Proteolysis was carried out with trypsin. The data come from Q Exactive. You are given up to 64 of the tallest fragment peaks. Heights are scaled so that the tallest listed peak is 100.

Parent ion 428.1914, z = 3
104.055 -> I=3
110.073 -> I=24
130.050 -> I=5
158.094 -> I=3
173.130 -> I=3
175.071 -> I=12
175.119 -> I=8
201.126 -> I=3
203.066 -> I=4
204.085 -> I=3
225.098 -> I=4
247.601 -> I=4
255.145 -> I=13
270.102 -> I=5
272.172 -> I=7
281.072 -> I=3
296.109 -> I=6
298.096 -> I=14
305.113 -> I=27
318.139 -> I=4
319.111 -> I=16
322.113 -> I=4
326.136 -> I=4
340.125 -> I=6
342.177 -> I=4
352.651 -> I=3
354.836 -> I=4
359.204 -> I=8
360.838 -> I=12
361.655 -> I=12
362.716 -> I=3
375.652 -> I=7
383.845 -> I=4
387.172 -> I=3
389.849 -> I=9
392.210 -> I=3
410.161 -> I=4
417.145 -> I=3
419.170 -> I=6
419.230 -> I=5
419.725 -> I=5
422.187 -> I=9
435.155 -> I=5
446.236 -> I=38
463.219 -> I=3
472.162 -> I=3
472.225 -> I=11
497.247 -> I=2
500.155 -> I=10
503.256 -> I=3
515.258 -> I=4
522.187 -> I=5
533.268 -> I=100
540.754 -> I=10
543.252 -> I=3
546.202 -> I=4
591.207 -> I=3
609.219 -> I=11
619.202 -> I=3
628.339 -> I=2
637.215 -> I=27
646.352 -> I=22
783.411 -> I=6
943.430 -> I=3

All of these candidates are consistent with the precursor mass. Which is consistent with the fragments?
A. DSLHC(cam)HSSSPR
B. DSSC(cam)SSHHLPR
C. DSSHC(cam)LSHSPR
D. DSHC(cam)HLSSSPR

Option D, DSHC(cam)HLSSSPR. A count of matched b and y ions gives 9 for A, 5 for B, 6 for C and 17 for D.

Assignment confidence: 99%
Fragment assignments: 175.119: y1; 272.172: y2; 359.204: y3; 446.236: y4; 533.268: y5; 646.352: y6; 783.411: y7; 392.210: y7²⁺; 472.225: y8²⁺; 540.754: y9²⁺; 360.838: y9³⁺; 389.849: y10³⁺; 203.066: b2; 340.125: b3; 500.155: b4; 637.215: b5; 319.111: b5²⁺; 375.652: b6²⁺; 419.170: b7²⁺; 158.094: y1-NH3; 255.145: y2-NH3; 342.177: y3-NH3; 515.258: y5-H2O; 628.339: y6-H2O; 463.219: y8-H2O²⁺; 322.113: b3-H2O; 619.202: b5-H2O; 410.161: b7-H2O²⁺; 175.071: a2; 472.162: a4; 609.219: a5; 422.187: parent-H2O³⁺; 225.098: int. SH; 270.102: int. HC(cam)-CO; 298.096: int. HC(cam); 435.155: int. HC(cam)H; 522.187: int. SHC(cam)H; 110.073: immonium H